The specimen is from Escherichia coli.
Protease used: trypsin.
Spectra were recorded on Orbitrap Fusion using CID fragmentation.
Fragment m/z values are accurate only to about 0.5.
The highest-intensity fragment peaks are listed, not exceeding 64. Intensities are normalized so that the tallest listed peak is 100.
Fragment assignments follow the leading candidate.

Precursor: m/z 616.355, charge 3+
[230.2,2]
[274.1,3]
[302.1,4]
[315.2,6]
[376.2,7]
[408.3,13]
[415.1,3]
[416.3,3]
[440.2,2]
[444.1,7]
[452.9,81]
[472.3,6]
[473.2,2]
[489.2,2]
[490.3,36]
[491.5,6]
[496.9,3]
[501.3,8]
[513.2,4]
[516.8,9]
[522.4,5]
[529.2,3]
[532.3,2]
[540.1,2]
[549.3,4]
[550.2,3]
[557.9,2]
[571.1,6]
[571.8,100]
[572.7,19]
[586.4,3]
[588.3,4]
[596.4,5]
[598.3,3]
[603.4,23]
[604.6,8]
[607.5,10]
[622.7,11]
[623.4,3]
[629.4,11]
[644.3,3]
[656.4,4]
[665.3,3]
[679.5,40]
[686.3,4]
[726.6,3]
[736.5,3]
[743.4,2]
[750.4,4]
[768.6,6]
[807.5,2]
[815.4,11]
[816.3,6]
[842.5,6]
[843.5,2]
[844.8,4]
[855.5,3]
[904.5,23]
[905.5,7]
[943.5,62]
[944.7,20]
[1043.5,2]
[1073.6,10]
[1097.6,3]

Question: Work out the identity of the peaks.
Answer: {"376.2": "y1+", "408.3": "b6++", "452.9": "y6++", "490.3": "y2+", "491.5": "y2+ M+1", "501.3": "b3+", "516.8": "y7++", "549.3": "b9++", "586.4": "y3-NH3+", "603.4": "y3+", "622.7": "b10++", "629.4": "b4+", "679.5": "b11++", "686.3": "b5+", "736.5": "b12++", "750.4": "y4+", "807.5": "y5+", "815.4": "b6+", "816.3": "b6+ M+1", "904.5": "y6+", "905.5": "y6+ M+1", "943.5": "b7+", "944.7": "b7+ M+1", "1097.6": "b9+"}

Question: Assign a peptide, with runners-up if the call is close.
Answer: [TMT6plex]-GTIQGEQPGFINK[TMT6plex], probability 0.99

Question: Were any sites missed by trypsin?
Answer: None present.

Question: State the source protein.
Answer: Outer membrane protein Slp (slp, P37194), residues 116 to 128.

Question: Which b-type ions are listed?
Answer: b3, b4, b5, b6, b7, b9, b10, b11 and b12.